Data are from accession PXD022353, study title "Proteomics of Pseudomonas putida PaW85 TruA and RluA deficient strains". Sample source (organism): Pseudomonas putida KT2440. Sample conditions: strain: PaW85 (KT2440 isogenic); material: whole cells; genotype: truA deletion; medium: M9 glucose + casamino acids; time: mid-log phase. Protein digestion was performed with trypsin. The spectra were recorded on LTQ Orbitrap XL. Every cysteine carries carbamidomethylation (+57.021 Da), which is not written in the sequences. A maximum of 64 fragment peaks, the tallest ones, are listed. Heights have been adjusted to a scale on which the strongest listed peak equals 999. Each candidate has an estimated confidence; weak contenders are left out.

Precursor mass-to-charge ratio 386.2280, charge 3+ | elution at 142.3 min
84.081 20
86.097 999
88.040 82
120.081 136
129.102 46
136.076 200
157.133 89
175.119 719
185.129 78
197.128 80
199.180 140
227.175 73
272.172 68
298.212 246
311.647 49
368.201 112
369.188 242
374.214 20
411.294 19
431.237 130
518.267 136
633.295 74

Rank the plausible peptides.
* LLALLDSGQAR [0.99]

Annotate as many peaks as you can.
immonium L/I = 86.10, immonium D = 88.04, int LA-CO = 157.13, y1 = 175.12, int LA = 185.13, a2 = 199.18, b2 = 227.18, b3 = 298.21, y3 = 374.21, b4 = 411.29, y4 = 431.24, y5 = 518.27, y6 = 633.30

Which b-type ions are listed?
b2, b3 and b4.